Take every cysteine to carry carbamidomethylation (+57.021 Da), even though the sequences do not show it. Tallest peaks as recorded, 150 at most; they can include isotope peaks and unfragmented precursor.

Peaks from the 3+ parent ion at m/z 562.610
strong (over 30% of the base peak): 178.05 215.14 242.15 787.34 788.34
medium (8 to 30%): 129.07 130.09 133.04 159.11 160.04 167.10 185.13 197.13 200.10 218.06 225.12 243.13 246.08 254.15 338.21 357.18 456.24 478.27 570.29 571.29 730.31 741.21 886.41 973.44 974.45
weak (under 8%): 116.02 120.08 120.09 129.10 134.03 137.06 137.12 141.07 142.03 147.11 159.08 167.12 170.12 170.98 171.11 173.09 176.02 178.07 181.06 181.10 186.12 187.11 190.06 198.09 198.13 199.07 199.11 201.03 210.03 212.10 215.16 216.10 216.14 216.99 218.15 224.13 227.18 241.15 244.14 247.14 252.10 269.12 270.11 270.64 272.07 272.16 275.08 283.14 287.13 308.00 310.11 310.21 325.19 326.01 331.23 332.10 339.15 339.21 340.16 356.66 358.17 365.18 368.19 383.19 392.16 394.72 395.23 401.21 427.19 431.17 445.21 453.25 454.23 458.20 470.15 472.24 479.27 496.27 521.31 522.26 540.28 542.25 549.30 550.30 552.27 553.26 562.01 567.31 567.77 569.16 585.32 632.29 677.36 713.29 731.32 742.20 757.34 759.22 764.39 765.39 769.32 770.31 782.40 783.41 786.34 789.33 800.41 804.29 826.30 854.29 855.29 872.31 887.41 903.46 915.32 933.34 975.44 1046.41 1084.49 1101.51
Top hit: EILGTAQSVGCNVDGR(+10.01) 99%
PTMs: a heavy SILAC label on R16; Molecular formula: C61[13C]6H114N18[15N]4O26S; Monoisotopic mass: 1684.8078 Da; Explained intensity: 59%; Protein match: Large ribosomal subunit protein uL11 (RPL12, P30050); Organism: Homo sapiens; Neutral mass: 1684.808 Da
Fragment ions: 133.04: immonium C(cam) | 141.07: int GT-H2O | 159.08: int GT | 159.11: int SV-CO | 167.12: y1-H2O+ | 171.11: int LG | 173.09: int TA | 185.13: y1+ | 187.11: int SV | 190.06: int GC-CO | 198.09: int QS-H2O | 200.10: int AQ | 215.14: a2+ | 216.10: int QS | 216.14: a2+ M+1 | 218.06: int GC | 225.12: b2-H2O+ | 227.18: int IL | 242.15: y2+ | 243.13: b2+ | 244.14: b2+ M+1 | 254.15: int LGT-H2O | 269.12: int AQS-H2O | 272.16: int LGT | 275.08: int CN | 287.13: int AQS | 332.10: int GCN | 338.21: b3-H2O+ | 339.21: b3-H2O+ M+1 | 356.66: y6-H2O++ | 357.18: y3+ | 358.17: int GTAQ | 395.23: b4-H2O+ | 431.17: int VGCN | 456.24: y4+ | 496.27: b5-H2O+ | 542.25: y10-H2O++ | 553.26: y5-NH3+ | 567.31: b6-H2O+ | 570.29: y5+ | 571.29: y5+ M+1 | 585.32: b6+ | 713.29: y6-NH3+ | 730.31: y6+ | 731.32: y6+ M+1 | 770.31: y7-NH3+ | 782.40: b8-H2O+ | 783.41: b8-H2O+ M+1 | 787.34: y7+ | 788.34: y7+ M+1 | 800.41: b8+ | 886.41: y8+ | 887.41: y8+ M+1 | 973.44: y9+ | 974.45: y9+ M+1 | 975.44: y9+ M+2 | 1101.51: y10+

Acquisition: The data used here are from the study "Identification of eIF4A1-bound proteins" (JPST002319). The origin of the sample is Homo sapiens. Experimental condition: strain: HEK293; material: cells; extract: streptavidin pulldown; silac mix: light naive cells vs heavy SBP-tagged eIF4A1-expressing cells. The enzyme used for digestion was trypsin. Mass spectrometer: Q Exactive.